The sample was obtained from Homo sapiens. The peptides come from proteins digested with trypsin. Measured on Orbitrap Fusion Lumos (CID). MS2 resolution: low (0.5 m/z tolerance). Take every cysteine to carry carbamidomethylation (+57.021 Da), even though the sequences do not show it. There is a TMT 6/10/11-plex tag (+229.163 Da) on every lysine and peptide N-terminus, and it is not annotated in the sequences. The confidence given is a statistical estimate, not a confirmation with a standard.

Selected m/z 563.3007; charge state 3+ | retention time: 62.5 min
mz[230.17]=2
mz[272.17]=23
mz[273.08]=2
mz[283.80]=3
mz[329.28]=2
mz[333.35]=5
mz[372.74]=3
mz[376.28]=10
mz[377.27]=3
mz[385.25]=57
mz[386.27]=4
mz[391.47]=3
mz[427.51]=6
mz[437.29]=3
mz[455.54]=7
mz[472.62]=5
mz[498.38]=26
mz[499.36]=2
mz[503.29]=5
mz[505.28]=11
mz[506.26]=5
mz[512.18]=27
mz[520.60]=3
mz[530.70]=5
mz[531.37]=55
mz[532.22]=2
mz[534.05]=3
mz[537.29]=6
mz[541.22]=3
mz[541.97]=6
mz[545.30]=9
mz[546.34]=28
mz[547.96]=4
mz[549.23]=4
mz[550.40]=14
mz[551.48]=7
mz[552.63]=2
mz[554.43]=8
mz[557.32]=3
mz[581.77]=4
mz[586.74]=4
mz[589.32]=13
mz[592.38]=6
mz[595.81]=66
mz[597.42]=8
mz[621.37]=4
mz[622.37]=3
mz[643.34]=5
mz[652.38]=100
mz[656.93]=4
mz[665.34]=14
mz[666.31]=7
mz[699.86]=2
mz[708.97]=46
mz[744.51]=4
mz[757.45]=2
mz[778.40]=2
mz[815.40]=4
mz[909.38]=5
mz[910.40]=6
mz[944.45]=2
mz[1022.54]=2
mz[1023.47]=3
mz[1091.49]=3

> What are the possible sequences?
QSGSPEEM[+15.9949]VLLPR
Confidence: 0.99

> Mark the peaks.
652.38: b10^2+ | 595.81: b9^2+ | 385.25: y3 | 708.97: b11^2+ | 546.34: b8^2+ | 498.38: y4 | 272.17: y2 | 550.40: y9^2+ | 589.32: b4 | 597.42: y5 | 815.40: b6 | 744.51: y6 | 386.27: y3 M+1 | 437.29: y7^2+ | 372.74: y6^2+ | 1091.49: b8 | 757.45: b12^2+ | 944.45: b7 | 499.36: y4 M+1

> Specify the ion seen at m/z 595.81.
The peak at m/z 595.81 is b9^2+: the first 9 residues (QSGSPEEMV), charge 2+.

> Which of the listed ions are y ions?
y2, y3, y4, y5, y6, y7 and y9.

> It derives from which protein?
Intermembrane lipid transfer protein VPS13C (VPS13C, Q709C8), residues 2992 to 3004.